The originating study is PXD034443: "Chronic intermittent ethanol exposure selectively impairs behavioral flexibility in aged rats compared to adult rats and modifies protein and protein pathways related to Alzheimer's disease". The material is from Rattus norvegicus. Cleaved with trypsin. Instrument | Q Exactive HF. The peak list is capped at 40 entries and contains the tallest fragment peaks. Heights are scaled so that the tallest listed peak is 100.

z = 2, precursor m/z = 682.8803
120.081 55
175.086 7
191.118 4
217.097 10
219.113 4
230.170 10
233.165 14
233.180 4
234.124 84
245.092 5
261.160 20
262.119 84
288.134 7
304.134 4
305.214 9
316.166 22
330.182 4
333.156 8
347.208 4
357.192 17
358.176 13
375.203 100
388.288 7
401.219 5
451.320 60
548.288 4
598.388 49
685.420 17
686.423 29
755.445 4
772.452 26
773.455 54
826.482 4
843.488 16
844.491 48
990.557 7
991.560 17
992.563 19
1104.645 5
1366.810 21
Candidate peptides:
* NFLFASSFK(+304.21) | 0.99
Elemental formula: C60[13C]7H98N12[15N]2O16 | Precursor mass error: -0.0 ppm | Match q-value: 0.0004 | Protein match: Leucine-rich glioma-inactivated protein 1 (Lgi1, Q8K4Y5) | Position in protein: 534-542 | Observed mass: 1363.746 Da
What each peak is: 375.203 b(3), 234.124 a(2), 262.119 b(2), 451.320 y(1), 120.081 Imm-F, 598.388 y(2), 772.452 y(4), 261.160 internal FL, 685.420 y(3), 357.192 b(3)-18, 843.488 y(5), 233.165 internal FL-28, 358.176 b(3)-17, 305.214 tag ion, 990.557 y(6), 245.092 b(2)-17, 191.118 internal FA-28, 219.113 internal FA, 347.208 a(3)